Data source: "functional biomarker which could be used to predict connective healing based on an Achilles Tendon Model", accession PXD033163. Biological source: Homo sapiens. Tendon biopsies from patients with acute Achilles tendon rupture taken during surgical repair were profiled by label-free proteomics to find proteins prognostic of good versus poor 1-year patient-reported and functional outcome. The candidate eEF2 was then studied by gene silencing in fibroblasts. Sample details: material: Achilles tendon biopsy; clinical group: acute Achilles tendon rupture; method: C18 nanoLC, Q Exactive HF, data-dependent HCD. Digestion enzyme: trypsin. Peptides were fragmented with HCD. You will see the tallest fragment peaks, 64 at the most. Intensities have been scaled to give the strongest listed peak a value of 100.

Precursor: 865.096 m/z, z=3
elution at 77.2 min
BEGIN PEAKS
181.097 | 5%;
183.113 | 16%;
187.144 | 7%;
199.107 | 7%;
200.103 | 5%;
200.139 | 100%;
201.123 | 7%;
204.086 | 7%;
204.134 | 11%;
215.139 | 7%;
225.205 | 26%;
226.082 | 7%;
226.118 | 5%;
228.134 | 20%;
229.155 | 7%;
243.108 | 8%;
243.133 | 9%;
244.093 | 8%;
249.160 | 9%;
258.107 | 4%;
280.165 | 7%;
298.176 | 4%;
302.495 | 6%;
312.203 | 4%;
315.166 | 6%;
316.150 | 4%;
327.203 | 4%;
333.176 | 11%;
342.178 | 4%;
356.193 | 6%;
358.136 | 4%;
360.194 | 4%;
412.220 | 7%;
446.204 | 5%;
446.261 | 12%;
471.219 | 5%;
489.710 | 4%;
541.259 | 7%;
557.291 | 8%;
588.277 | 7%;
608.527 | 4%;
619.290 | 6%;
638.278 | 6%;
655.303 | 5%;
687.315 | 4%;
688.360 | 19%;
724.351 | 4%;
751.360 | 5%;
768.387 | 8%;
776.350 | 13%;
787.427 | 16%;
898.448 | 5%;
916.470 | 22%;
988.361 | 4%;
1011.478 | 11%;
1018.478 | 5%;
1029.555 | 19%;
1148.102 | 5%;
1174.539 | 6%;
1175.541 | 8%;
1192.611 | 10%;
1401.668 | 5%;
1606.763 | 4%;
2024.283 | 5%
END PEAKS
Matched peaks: y1+ +K[Carbamidomethyl] (204.134), y2+ +E (333.176), y3+ +L (446.261), y5+ +NQ (688.360), y6+ +V (787.427), y7+ +E (916.470), y8+ +L (1029.555), y9+ +Y (1192.611), b2+ +NI (228.134), b7+ (768.387), b12+ (1401.668), y2-H2O+ (315.166), y2-NH3+ (316.150), y4-NH3+ (557.291), b7-NH3+ (751.360), a2+ (200.139), int(PT-H2O) (181.097), int(TV-H2O) (183.113), int(PT) (199.107), int(TV) (201.123), int(LE-CO) (215.139), int(NE-H2O) (226.082), int(NQ) (243.108), int(LE) (243.133), int(NE) (244.093), int(PTV-H2O) (280.165), int(PTV) (298.176), int(VNQ) (342.178), int(NQL) (356.193), int(NEN) (358.136), int(PTVN) (412.220), int(NENL) (471.219), int(PTVNE) (541.259), int(PTVNEN) (655.303)
Ranked matches:
- NIPTVNENLENYYLEVNQLEK[Carbamidomethyl]	30%
- NIPTVNENLENYYLEVNQLE[Carbamidomethyl]K	10%
- something else	60%
Same sequence; the site is what is uncertain.
Measured neutral mass: 2592.266 Da